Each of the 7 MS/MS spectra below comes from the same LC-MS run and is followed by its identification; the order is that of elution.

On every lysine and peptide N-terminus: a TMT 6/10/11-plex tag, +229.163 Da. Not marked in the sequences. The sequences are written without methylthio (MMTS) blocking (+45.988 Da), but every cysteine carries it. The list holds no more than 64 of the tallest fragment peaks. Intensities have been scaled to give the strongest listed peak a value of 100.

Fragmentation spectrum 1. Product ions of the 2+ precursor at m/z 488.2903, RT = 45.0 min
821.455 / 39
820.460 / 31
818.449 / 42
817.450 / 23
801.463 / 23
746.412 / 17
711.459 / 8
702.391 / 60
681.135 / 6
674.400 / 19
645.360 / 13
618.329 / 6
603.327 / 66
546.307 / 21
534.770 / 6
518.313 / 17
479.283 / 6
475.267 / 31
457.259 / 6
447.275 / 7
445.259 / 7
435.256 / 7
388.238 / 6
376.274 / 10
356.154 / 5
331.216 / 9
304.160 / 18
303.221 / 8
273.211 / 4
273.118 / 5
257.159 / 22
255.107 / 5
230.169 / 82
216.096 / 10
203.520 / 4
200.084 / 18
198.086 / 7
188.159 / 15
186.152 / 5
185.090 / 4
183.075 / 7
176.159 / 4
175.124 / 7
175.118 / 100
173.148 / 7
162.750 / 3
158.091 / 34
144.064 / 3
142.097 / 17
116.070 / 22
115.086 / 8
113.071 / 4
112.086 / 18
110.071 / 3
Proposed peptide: TGSAGVVR
Conf.: 0.99
Calculated monoisotopic mass: 974.5712 Da
Identified fragments: 112.086 [immonium R-NH3] | 158.091 [y1-NH3] | 175.118 [y1] | 198.086 [int. GSA-H2O] | 216.096 [int. GSA] | 230.169 [cleaved tag] | 257.159 [y2-NH3] | 273.118 [int. GSAG] | 303.221 [a1] | 331.216 [b1] | 388.238 [b2] | 447.275 [a3] | 457.259 [b3-H2O] | 475.267 [b3] | 479.283 [p-H2O++] | 518.313 [a4] | 546.307 [b4] | 603.327 [b5] | 645.360 [y7] | 674.400 [a6] | 702.391 [b6] | 801.463 [b7]

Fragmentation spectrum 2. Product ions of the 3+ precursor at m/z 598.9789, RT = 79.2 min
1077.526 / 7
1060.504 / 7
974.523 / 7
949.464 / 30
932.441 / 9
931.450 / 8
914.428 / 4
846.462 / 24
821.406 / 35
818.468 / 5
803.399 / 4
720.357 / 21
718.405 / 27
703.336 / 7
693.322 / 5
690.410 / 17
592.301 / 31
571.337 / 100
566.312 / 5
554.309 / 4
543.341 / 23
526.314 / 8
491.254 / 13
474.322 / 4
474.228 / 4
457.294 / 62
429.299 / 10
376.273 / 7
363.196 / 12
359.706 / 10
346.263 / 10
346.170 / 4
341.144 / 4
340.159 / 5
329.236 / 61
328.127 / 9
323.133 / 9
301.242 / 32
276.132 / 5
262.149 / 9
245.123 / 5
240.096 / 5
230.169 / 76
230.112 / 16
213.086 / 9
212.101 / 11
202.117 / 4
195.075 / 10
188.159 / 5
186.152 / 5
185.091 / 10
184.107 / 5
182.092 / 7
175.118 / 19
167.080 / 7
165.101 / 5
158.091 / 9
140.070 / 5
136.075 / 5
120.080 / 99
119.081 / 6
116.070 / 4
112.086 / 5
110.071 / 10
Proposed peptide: VQNFQQTQTQTSR
Conf.: 0.99
Calculated monoisotopic mass: 1793.9223 Da
Identified fragments: 112.086 [immonium R-NH3] | 120.080 [immonium F] | 158.091 [y1-NH3] | 175.118 [y1] | 202.117 [int. QT-CO] | 212.101 [int. QT-H2O] | 230.112 [int. QT] | 230.169 [cleaved tag] | 245.123 [y2-NH3] | 262.149 [y2] | 276.132 [int. FQ] | 301.242 [a1] | 329.236 [b1] | 346.170 [y3-NH3] | 363.196 [y3] | 429.299 [a2] | 457.294 [b2] | 474.228 [y4-NH3] | 491.254 [y4] | 543.341 [a3] | 554.309 [b3-NH3] | 571.337 [b3] | 592.301 [y5] | 690.410 [a4] | 703.336 [y6-NH3] | 718.405 [b4] | 720.357 [y6] | 803.399 [y7-H2O] | 818.468 [a5] | 821.406 [y7] | 846.462 [b5] | 931.450 [y8-H2O] | 932.441 [y8-NH3] | 949.464 [y8] | 974.523 [b6] | 1060.504 [y9-NH3] | 1077.526 [y9]

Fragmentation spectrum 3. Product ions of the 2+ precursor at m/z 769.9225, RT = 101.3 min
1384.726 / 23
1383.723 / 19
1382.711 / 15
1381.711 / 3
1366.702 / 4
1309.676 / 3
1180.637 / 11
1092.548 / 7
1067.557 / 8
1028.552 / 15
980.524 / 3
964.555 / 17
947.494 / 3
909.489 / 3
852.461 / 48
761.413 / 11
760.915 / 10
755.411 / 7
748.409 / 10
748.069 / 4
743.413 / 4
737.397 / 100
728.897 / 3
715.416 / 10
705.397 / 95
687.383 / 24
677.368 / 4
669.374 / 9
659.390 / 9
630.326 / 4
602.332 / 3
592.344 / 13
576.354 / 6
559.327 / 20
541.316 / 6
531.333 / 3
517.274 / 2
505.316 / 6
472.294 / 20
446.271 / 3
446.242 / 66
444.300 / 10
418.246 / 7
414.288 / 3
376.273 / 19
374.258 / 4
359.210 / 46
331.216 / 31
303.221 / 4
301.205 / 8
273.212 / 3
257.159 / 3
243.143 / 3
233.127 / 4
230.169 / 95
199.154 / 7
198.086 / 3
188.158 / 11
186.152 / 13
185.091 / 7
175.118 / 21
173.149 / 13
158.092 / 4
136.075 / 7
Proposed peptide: ELSQPYSEK
Conf.: 0.99
Calculated monoisotopic mass: 1537.8394 Da
Identified fragments: 136.075 [immonium Y] | 230.169 [cleaved tag] | 331.216 [a1] | 359.210 [b1] | 376.273 [y1] | 444.300 [a2] | 472.294 [b2] | 505.316 [y2] | 531.333 [a3] | 541.316 [b3-H2O] | 559.327 [b3] | 592.344 [y3] | 659.390 [a4] | 669.374 [b4-H2O] | 687.383 [b4] | 737.397 [y4-H2O] | 755.411 [y4] | 760.915 [p-H2O++] | 761.413 [p-NH3++] | 852.461 [y5] | 947.494 [b6] | 980.524 [y6] | 1067.557 [y7] | 1180.637 [y8]

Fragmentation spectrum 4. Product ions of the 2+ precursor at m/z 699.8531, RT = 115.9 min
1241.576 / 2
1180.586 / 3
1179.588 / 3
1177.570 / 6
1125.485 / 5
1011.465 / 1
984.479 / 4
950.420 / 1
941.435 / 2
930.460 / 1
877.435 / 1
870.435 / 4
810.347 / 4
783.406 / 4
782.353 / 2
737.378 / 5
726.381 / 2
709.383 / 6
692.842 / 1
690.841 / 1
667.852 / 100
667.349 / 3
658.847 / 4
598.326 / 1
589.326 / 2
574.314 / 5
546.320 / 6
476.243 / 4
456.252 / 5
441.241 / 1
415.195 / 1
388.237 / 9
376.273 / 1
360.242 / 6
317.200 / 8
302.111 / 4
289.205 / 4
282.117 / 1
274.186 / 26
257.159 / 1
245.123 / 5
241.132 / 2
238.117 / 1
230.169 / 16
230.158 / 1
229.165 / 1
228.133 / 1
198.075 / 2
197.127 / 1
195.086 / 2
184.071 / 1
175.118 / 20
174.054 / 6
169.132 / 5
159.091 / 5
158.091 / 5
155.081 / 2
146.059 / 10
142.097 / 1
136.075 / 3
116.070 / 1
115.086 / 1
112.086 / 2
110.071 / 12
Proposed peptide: SAWYM(+15.99)GPVSR
Conf.: 0.99
Calculated monoisotopic mass: 1397.6965 Da
Identified fragments: 112.086 [immonium R-NH3] | 136.075 [immonium Y] | 158.091 [y1-NH3] | 159.091 [immonium W] | 175.118 [y1] | 230.169 [cleaved tag] | 245.123 [y2-NH3] | 289.205 [a1] | 317.200 [b1] | 360.242 [a2] | 388.237 [b2] | 441.241 [y4-NH3] | 546.320 [a3] | 574.314 [b3] | 598.326 [y6-CH4SO] | 667.852 [p-CH4SO++] | 690.841 [p-H2O++] | 709.383 [a4] | 737.378 [b4] | 877.435 [b6-CH4SO] | 941.435 [b6] | 1011.465 [y8]

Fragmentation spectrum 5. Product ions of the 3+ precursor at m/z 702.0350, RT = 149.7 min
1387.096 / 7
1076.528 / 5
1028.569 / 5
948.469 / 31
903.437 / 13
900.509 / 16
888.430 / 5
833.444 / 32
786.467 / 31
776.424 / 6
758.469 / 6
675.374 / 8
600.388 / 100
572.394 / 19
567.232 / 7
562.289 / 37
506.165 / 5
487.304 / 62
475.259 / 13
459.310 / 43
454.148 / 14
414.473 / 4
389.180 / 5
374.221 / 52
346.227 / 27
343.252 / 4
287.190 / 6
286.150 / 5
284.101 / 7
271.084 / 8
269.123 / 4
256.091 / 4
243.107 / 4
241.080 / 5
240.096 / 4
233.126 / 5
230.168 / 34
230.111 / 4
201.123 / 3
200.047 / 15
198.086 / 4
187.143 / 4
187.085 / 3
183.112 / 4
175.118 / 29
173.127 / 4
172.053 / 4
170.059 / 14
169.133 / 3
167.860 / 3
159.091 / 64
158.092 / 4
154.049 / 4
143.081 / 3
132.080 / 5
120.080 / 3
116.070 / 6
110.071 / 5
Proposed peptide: GSLLWNQQDGTLSATQR
Conf.: 0.99
Calculated monoisotopic mass: 2103.0912 Da
Identified fragments: 158.092 [y1-NH3] | 159.091 [immonium W] | 173.127 [int. SL-CO] | 175.118 [y1] | 183.112 [int. SL-H2O] | 201.123 [int. SL] | 230.111 [int. TQ] | 230.168 [cleaved tag] | 243.107 [int. NQ] | 286.150 [y2-NH3] | 287.190 [b1] | 346.227 [a2] | 374.221 [b2] | 459.310 [a3] | 475.259 [y4] | 487.304 [b3] | 562.289 [y5] | 572.394 [a4] | 600.388 [b4] | 675.374 [y6] | 758.469 [a5] | 776.424 [y7] | 786.467 [b5] | 833.444 [y8] | 900.509 [b6] | 948.469 [y9] | 1028.569 [b7] | 1076.528 [y10]

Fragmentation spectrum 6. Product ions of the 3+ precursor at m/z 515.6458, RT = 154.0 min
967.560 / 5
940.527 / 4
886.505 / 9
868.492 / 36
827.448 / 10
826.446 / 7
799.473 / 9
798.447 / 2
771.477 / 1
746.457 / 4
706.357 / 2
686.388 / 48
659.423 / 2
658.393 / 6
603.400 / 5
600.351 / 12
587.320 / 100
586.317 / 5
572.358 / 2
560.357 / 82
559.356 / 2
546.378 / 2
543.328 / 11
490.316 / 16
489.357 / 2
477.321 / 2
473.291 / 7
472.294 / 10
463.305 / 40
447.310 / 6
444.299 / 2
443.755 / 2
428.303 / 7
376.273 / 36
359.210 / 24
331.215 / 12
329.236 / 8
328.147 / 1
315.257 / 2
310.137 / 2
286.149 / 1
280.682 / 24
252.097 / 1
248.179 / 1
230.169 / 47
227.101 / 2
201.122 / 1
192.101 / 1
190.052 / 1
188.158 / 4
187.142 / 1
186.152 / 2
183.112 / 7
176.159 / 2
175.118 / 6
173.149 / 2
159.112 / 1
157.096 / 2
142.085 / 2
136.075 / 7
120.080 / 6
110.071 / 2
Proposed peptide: EIDVISVPSK
Conf.: 0.99
Calculated monoisotopic mass: 1543.9227 Da
Identified fragments: 183.112 [int. IS-H2O] | 201.122 [int. IS] | 230.169 [cleaved tag] | 280.682 [y3++] | 331.215 [a1] | 359.210 [b1] | 376.273 [y1] | 444.299 [a2] | 463.305 [y2] | 472.294 [b2] | 543.328 [y3-NH3] | 560.357 [y3] | 587.320 [b3] | 658.393 [a4] | 659.423 [y4] | 686.388 [b4] | 746.457 [y5] | 771.477 [a5] | 799.473 [b5] | 868.492 [b6-H2O] | 886.505 [b6] | 967.560 [b7-H2O]

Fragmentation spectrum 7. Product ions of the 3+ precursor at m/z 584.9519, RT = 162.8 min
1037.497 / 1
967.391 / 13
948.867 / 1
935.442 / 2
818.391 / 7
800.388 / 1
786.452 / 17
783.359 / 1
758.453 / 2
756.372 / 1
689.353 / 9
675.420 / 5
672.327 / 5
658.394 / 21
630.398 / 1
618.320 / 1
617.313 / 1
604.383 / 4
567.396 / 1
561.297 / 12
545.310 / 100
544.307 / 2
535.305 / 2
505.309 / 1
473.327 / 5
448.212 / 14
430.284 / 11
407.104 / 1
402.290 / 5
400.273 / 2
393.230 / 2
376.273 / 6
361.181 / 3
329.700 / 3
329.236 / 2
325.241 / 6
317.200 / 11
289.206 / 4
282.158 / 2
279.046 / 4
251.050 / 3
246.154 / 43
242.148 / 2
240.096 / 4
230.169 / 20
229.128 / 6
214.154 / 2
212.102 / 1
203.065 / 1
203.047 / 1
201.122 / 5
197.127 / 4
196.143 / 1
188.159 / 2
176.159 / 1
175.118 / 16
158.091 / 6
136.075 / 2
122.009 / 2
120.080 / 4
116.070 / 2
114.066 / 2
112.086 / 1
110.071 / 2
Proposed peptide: SLDIQCEQLSDAR
Conf.: 0.99
Calculated monoisotopic mass: 1751.8385 Da
Identified fragments: 112.086 [immonium R-NH3] | 158.091 [y1-NH3] | 175.118 [y1] | 201.122 [int. LS] | 203.065 [int. SD] | 214.154 [int. IQ-CO] | 229.128 [y2-NH3] | 230.169 [cleaved tag] | 242.148 [int. IQ] | 246.154 [y2] | 251.050 [int. CE-CO] | 279.046 [int. CE] | 289.206 [a1] | 317.200 [b1] | 361.181 [y3] | 402.290 [a2] | 407.104 [int. QCE] | 430.284 [b2] | 448.212 [y4] | 545.310 [b3] | 561.297 [y5] | 630.398 [a4] | 658.394 [b4] | 672.327 [y6-NH3] | 689.353 [y6] | 758.453 [a5] | 786.452 [b5] | 800.388 [y7-H2O] | 818.391 [y7] | 935.442 [b6] | 967.391 [y8]

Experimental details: Species listed for the study: Mus musculus and Rattus norvegicus. The proteins were cleaved with trypsin. Mass spectrometer used: Q Exactive HF.